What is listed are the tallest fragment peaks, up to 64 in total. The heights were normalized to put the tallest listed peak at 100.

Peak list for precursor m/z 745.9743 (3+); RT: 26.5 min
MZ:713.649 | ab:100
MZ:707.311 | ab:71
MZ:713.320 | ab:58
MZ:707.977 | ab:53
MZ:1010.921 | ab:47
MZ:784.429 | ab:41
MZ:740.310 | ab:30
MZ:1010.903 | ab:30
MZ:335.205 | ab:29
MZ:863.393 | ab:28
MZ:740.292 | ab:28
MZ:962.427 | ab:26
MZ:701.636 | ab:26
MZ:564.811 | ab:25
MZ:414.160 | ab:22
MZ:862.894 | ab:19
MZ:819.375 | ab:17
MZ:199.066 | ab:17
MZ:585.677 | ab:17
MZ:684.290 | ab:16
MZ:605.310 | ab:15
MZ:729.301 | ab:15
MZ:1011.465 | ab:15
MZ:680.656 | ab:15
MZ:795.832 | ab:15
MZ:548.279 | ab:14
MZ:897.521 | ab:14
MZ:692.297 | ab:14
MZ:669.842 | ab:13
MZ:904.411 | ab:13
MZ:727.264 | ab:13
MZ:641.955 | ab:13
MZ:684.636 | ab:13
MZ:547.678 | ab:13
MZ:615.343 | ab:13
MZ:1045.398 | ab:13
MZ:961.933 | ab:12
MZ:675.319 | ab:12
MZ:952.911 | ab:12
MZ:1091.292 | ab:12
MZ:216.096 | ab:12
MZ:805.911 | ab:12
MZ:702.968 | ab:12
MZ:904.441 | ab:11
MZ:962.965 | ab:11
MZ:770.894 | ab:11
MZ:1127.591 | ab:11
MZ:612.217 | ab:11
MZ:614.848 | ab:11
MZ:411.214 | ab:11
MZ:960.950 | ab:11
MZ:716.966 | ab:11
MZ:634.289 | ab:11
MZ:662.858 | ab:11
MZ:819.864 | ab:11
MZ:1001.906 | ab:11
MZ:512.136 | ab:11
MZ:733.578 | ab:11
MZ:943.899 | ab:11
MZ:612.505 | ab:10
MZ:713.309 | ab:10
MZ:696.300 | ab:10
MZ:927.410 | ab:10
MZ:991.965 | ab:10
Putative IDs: {"SQS[+79.9663]ESS[+79.9663]DEVTELDLSHGKK": "70%", "SQS[+79.9663]ES[+79.9663]SDEVTELDLSHGKK": "15%", "SQS[+79.9663]ESSDEVT[+79.9663]ELDLSHGKK": "5%"}
Source protein: C2 domain-containing protein 5 (C2CD5, Q86YS7)
Explained peaks, assuming the first: 216.10 b2, 335.21 y6++, 414.16 b4-H3PO4, 512.14 b4, 669.84 y12-NH3++, 713.32 precursor-H3PO4+++, 713.65 precursor-H3PO4+++ M+1, 716.97 y18+++, 740.29 precursor-NH3+++, 784.43 y7, 819.38 y14++, 862.89 y15++, 863.39 y15++ M+1, 897.52 y8, 927.41 y16++, 961.93 y17-H3PO4++, 962.43 y17-H3PO4++ M+1, 1001.91 y17-H2O++, 1010.90 y17++, 1045.40 b18++, 1091.29 b9-H2O, 1127.59 y10

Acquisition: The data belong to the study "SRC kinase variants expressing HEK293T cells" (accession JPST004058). This one is from Homo sapiens. Conditions of this sample: strain: HEK293T; material: cell lysate; extract: TiO2 phosphopeptide enrichment. Peptides were produced with trypsin as the protease.